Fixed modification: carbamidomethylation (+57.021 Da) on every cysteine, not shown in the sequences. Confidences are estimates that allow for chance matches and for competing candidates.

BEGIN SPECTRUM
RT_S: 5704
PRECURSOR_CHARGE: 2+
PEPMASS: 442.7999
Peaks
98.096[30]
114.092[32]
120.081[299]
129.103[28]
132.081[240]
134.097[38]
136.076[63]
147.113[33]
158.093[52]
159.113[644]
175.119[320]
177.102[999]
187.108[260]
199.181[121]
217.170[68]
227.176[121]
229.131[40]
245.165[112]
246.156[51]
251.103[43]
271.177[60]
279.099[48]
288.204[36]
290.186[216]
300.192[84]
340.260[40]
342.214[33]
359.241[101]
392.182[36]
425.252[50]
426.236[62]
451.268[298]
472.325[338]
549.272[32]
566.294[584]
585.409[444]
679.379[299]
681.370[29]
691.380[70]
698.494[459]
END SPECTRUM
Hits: {"SVILLLAR": "99%"}
Modifications: none
Formula: C41H77N11O10
Calculated mass: 883.5855 Da
Mass error: -0.3 ppm
Matched intensity: 45%
Bond coverage: 6 of 7
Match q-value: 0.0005
Matched peaks:
- 175.12: y1 +R
- 246.16: y2 +A
- 359.24: y3 +L
- 472.33: y4 +L
- 585.41: y5 +L
- 698.49: y6 +I
- 187.11: b2 +SV
- 300.19: b3 +I
- 158.09: y1-NH3
- 229.13: y2-NH3
- 342.21: y3-NH3
- 159.11: a2
- 199.18: int IL-CO
- 227.18: int IL
- 340.26: int ILL

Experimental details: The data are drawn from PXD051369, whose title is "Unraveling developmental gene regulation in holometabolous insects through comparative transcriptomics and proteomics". The origin of the sample is Bombyx mori. Conditions of this sample: material: whole animal; time: egg, freshly laid (white); stage: egg. The protein sample was treated with trypsin for digestion. MS/MS on Orbitrap Exploris 480, fragmentation by HCD.